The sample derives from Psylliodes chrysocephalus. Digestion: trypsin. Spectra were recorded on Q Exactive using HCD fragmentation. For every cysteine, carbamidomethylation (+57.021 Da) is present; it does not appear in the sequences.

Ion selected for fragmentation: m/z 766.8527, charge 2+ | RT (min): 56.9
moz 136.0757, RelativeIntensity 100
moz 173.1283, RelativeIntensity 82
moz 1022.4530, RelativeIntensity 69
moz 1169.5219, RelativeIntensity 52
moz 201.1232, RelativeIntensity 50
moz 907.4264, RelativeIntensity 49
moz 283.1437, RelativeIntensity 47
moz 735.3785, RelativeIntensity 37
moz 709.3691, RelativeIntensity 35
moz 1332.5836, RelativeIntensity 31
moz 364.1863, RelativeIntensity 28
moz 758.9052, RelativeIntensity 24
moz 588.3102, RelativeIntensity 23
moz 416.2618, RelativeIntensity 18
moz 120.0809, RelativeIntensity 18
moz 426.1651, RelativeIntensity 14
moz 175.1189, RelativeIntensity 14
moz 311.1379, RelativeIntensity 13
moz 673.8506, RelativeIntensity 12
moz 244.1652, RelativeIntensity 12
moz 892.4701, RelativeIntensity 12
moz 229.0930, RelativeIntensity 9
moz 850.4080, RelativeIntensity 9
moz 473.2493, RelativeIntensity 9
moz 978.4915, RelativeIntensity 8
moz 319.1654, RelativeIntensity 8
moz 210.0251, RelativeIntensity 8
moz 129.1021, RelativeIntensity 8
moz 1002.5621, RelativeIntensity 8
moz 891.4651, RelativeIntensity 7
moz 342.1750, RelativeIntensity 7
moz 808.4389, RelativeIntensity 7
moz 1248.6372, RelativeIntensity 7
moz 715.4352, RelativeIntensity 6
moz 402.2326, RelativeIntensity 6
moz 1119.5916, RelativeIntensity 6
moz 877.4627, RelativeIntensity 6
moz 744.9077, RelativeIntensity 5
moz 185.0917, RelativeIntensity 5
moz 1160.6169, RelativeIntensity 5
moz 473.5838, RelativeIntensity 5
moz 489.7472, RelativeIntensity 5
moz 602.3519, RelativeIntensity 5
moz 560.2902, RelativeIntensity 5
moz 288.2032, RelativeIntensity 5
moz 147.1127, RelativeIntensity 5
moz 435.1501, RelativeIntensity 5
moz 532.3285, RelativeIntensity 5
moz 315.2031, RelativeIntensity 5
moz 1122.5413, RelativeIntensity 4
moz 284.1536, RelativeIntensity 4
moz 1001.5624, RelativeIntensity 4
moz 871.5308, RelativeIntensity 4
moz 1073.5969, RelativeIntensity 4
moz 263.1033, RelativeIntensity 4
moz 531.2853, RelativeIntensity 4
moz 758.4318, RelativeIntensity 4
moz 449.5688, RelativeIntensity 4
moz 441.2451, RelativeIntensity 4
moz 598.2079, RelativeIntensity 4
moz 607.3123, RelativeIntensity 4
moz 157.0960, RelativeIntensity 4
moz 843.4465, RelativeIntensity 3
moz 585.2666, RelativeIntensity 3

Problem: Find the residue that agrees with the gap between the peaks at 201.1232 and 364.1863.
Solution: Gap 163.0631: tyrosine (Y), residue mass 163.0633.

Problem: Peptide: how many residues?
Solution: 13 residues.

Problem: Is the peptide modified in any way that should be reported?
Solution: No, nothing to report.

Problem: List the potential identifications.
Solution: SIYFDGDFGDQIR (confidence 99%)

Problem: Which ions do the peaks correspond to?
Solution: 120.0809 imm F; 136.0757 imm Y; 173.1283 a2; 175.1189 y1; 201.1232 b2; 263.1033 internal-FD; 283.1437 internal-YF-CO; 288.2032 y2; 311.1379 internal-YF; 364.1863 b3; 416.2618 y3; 426.1651 internal-YFD; 435.1501 internal-FDGD; 531.2853 y4; 585.2666 y10++; 588.3102 y5; 735.3785 y6; 850.4080 y7; 907.4264 y8; 1022.4530 y9; 1169.5219 y10; 1332.5836 y11

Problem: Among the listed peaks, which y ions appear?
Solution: y1, y2, y3, y4, y5, y6, y7, y8, y9, y10 and y11.